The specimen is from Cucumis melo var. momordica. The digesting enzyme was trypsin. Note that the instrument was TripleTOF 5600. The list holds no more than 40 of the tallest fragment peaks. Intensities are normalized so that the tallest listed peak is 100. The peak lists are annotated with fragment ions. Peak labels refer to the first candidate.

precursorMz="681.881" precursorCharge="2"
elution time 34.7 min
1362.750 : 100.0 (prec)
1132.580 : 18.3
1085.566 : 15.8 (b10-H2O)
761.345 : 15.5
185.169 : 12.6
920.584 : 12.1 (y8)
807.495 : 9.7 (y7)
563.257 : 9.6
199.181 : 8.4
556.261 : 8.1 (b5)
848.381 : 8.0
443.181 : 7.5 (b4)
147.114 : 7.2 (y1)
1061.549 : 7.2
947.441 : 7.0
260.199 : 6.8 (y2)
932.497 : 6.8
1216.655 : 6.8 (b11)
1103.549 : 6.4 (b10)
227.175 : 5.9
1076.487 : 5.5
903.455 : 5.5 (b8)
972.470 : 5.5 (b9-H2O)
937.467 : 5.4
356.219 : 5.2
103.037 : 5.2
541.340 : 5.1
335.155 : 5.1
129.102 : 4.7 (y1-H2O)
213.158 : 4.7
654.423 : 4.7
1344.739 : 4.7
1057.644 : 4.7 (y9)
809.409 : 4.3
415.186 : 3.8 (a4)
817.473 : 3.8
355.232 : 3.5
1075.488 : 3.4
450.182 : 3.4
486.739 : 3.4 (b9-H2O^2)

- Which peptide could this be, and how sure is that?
  (-17.03)-QGHHLTFVSLLK
Est. probability: 99%

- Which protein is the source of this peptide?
  Cysteine proteinase inhibitor 5-like (E6C27_scaffold529G00310, A0A5A7TBL3), residues 33 to 44.

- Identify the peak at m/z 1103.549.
  Peak m/z 1103.549 -> b10: the first 10 residues (QGHHLTFVSL), charge 1+.

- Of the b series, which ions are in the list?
  b4, b5, b8, b10 and b11.